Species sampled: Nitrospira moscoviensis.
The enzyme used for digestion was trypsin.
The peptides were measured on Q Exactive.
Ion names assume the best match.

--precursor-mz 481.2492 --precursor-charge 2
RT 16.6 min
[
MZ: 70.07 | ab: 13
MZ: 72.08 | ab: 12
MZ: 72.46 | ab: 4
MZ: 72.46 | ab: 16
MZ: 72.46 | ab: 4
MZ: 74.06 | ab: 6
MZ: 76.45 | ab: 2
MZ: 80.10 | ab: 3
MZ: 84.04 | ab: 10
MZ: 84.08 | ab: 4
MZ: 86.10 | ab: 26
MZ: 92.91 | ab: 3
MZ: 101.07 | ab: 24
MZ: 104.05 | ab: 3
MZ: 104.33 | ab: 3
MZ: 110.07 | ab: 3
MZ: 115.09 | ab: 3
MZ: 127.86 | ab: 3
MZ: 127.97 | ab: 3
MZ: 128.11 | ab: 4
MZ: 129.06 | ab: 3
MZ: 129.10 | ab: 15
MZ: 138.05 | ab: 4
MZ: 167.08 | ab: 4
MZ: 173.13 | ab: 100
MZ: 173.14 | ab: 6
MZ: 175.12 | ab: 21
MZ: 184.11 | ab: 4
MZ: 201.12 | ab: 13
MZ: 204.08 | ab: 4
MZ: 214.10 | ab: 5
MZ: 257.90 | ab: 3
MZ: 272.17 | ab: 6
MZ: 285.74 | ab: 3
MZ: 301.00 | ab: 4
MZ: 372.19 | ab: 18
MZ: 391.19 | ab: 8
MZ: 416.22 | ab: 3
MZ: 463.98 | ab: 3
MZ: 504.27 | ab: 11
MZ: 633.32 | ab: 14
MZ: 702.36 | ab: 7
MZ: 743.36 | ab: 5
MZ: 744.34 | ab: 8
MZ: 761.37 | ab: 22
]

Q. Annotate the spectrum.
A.
| m/z | ion |
|---|---|
| 72.08 | immonium V |
| 74.06 | a(1) |
| 84.04 | immonium E-H2O |
| 86.10 | immonium L/I |
| 101.07 | immonium Q |
| 173.13 | a(2) |
| 175.12 | y(1) |
| 201.12 | b(2) |
| 372.19 | y(6)-H2O++ |
| 391.19 | y(3) |
| 504.27 | y(4) |
| 633.32 | y(5) |
| 743.36 | y(6)-H2O |
| 744.34 | y(6)-NH3 |
| 761.37 | y(6) |

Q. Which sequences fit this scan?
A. TVQELSER (99%)

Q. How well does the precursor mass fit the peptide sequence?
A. Theoretical m/z = 481.2511, thus error = -3.9 ppm.

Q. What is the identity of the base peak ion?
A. m/z 173.13 = a(2); the first 2 residues (TV), charge 1+, minus CO.

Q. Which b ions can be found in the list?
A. b2.